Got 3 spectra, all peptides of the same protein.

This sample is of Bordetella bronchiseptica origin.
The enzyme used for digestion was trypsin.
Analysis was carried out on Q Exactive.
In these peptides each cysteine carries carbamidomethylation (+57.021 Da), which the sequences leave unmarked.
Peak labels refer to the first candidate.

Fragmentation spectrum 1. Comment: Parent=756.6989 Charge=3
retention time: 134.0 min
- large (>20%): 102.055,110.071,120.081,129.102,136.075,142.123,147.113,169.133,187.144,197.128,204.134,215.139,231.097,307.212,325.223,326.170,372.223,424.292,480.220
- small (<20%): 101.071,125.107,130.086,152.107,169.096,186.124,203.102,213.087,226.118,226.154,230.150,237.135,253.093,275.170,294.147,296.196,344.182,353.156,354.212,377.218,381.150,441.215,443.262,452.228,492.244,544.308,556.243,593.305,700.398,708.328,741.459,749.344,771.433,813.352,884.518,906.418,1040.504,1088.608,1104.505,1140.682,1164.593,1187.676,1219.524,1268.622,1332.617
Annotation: 101.071 [immonium Q], 102.055 [immonium E], 110.071 [immonium H], 120.081 [immonium F], 129.102 [y1-H2O+], 130.086 [y1-NH3+], 136.075 [immonium Y], 147.113 [y1+], 187.144 [a2+], 197.128 [b2-H2O+], 215.139 [b2+], 230.150 [y2-CH4SO+], 294.147 [y2+], 326.170 [b3-H2O+], 344.182 [b3+], 377.218 [y3-CH4SO+], 381.150 [int(GADH)], 441.215 [y3+], 492.244 [y4-CH4SO+], 556.243 [y4+], 749.344 [y6-CH4SO+], 813.352 [y6+], 906.418 [y15++], 1040.504 [y8-CH4SO+], 1104.505 [y8+], 1164.593 [b11+], 1219.524 [y9+], 1268.622 [y10-CH4SO+], 1332.617 [y10+]
Candidate sequences:
1. LTELGADHVIDYKQEDFM(ox)K (99%)
Further peaks fit a co-eluting peptide: KPVVGFIAGVTAPAGK, 2+, precursor 756.45. Ions: 204.134 [y2+], 226.154 [b2+], 275.170 [y3+], 325.223 [b3+], 372.223 [y4+], 424.292 [b4+], 443.262 [y5+], 544.308 [y6+], 700.398 [y8+], 771.433 [y9+], 884.518 [y10+], 1088.608 [y12+], 1140.682 [b12+], 1187.676 [y13+]

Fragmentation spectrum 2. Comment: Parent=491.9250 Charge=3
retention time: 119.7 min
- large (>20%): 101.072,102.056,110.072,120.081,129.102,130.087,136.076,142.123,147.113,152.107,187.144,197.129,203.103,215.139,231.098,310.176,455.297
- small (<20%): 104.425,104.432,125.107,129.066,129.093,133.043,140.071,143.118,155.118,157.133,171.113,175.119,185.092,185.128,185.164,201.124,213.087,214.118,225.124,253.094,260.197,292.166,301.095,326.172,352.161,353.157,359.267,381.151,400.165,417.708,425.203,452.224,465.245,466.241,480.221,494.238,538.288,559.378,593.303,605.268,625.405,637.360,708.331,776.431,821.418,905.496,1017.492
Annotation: 102.056 [immonium E], 110.072 [immonium H], 129.102 [y1-H2O+], 130.087 [y1-NH3+], 136.076 [immonium Y], 147.113 [y1+], 187.144 [a2+], 197.129 [b2-H2O+], 215.139 [b2+], 292.166 [y2-H2O+], 310.176 [y2+], 326.172 [b3-H2O+], 352.161 [int(DHV)], 381.151 [int(GADH)], 425.203 [y3+], 465.245 [int(DHVI)], 538.288 [y4+], 637.360 [y5+], 1017.492 [y9+]
Candidate sequences:
1. LTELGADHVIDYK (99%)

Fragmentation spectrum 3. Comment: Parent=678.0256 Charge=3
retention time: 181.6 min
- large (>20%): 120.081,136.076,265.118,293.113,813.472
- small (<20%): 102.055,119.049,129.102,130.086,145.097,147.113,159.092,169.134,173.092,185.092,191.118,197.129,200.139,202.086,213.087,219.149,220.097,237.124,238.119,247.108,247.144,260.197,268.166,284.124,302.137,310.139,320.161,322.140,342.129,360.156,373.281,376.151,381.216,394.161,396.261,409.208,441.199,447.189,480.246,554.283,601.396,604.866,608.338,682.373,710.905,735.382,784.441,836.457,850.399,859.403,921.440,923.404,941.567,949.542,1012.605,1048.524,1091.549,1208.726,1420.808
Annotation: 102.055 [immonium E], 120.081 [immonium F], 129.102 [y1-H2O+], 130.086 [y1-NH3+], 136.076 [immonium Y], 145.097 [int(TA-CO)], 147.113 [y1+], 169.134 [int(PV-CO)], 173.092 [int(TA)], 185.092 [int(PD-CO)], 197.129 [int(PV)], 200.139 [int(AK)], 213.087 [int(PD)], 260.197 [y2+], 265.118 [a2+], 268.166 [int(PVA)], 284.124 [int(ETA-H2O)], 293.113 [b2+], 302.137 [int(ETA)], 310.139 [int(PDP)], 320.161 [int(TAF)], 342.129 [int(PDE)], 360.156 [int(FPD)], 373.281 [y3+], 376.151 [b3-H2O+], 394.161 [b3+], 396.261 [int(PVAK)], 409.208 [int(PDPV)], 441.199 [int(PDEV)], 447.189 [b4-H2O+], 480.246 [int(PDPVA)], 554.283 [int(PDEVI)], 601.396 [y5+], 604.866 [y11++], 608.338 [int(PDPVAK)], 710.905 [y13++], 784.441 [y14++], 813.472 [y7+], 941.567 [y8+], 1012.605 [y9+], 1208.726 [y11+], 1420.808 [y13+]
Candidate sequences:
1. YETAFPDPVAKPDEVILK (99%)
Further peaks fit a co-eluting peptide: TYGLADINDAFR, 2+, precursor 678.33. Ions: 322.140 [b3+], 735.382 [y6+], 921.440 [y8+], 1091.549 [y10+]

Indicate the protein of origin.
Chlorophyll synthesis pathway protein BchC (L490_0932, A0ABR4RH52).

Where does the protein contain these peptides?
YETAFPDPVAKPDEVILK (17-34), LTELGADHVIDYK (194-206), LTELGADHVIDYKQEDFMK (194-212).

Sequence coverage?
The protein has 336 residues and they cover 37 of them (11%).